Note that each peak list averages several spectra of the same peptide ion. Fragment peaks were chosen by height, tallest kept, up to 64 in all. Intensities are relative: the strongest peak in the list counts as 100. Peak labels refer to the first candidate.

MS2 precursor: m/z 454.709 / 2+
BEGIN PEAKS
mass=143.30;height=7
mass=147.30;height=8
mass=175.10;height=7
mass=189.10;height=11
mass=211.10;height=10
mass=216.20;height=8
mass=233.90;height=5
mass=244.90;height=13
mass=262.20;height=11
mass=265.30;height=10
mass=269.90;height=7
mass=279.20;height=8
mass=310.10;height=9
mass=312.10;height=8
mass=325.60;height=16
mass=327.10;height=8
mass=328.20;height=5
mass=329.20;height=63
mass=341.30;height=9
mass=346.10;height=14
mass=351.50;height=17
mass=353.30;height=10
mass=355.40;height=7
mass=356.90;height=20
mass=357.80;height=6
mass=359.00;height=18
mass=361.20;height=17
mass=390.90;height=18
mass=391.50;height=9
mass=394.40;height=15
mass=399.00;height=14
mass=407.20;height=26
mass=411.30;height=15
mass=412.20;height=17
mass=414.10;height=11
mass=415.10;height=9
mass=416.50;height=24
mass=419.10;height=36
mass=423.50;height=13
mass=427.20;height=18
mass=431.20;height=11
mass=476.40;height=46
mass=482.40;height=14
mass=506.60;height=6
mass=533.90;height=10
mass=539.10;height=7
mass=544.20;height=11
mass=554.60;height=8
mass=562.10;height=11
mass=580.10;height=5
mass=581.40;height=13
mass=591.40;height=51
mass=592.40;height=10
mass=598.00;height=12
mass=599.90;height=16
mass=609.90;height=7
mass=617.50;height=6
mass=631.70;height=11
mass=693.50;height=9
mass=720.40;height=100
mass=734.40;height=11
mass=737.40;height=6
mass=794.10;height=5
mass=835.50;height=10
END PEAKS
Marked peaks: y1 +R 175.10; y3 +PG 329.20; y4 +F 476.40; y5 +D 591.40; y6 +E 720.40; y7^2 +T 411.30; b2 +ST 189.10; b5 +EDF 580.10; b7 +PG 734.40; y3-NH3 312.10; y5 iso1 592.40
Ranked matches:
1) STEDFPGR	almost certain
Molecular formula: C38H57N11O15; Monoisotopic mass: 907.4036 Da; Cleavages seen: 6 of 7; From protein: Splicing factor spf30 (spf30, O94519); Taxon: Schizosaccharomyces pombe; Stretches of unproven order: P6-G7

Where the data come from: Taxonomy: Schizosaccharomyces pombe. MS/MS fragmentation: CID. Fragment masses are of low resolution, good to about 0.5 m/z.